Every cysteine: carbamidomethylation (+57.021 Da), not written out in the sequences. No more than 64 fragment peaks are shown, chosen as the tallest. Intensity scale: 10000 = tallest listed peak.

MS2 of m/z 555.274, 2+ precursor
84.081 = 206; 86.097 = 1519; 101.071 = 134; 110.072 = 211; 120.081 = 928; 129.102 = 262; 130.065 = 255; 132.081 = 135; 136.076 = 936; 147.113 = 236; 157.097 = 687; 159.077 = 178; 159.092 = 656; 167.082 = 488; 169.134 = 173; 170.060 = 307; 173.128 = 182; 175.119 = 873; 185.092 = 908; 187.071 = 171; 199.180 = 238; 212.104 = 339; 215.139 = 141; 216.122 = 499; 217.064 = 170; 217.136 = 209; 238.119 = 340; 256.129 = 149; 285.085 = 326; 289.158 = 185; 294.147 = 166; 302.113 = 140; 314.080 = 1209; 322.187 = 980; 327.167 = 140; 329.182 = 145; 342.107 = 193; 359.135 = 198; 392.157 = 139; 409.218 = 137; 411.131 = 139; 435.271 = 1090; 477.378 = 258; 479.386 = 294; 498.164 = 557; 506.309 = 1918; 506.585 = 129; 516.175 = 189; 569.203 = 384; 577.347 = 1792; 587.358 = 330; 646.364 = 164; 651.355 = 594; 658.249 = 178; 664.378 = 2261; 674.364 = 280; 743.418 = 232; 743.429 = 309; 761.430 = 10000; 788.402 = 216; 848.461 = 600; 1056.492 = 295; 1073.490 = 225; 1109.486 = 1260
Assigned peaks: 175.119 y1+ | 322.187 y2+ | 435.271 y3+ | 506.309 y4+ | 577.347 y5+ | 664.378 y6+ | 761.430 y7+ | 848.461 y8+ | 646.364 y6-H2O+ | 743.418 y7-H2O+ | 157.097 int(SP-CO) | 159.077 int(SA) | 167.082 int(SP-H2O) | 185.092 int(SP) | 238.119 int(PSA-H2O) | 256.129 int(PSA) | 327.167 int(PSAA) | 86.097 imm L/I | 120.081 imm F
Proposed sequence: CTSPSAALFR
ID confidence: 0.99
Mods: only the fixed ones
Formula: C47H76N14O15S
Monoisotopic mass: 1108.5335 Da
Matched intensity: 64%
Cleavages seen: 8 of 9
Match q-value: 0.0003
Observed mass: 1108.533 Da

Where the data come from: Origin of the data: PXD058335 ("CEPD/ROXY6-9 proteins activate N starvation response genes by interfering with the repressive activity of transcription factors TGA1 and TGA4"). Taxonomy: Arabidopsis thaliana. The sample: strain: Col-0; material: root; treatment: biotin 150 µM, 1 h; extract: streptavidin pull-down of biotinylated proteins. Protease: trypsin. Instrument used: Q Exactive HF. Charge deconvolution was applied to those fragments whose charge was readable.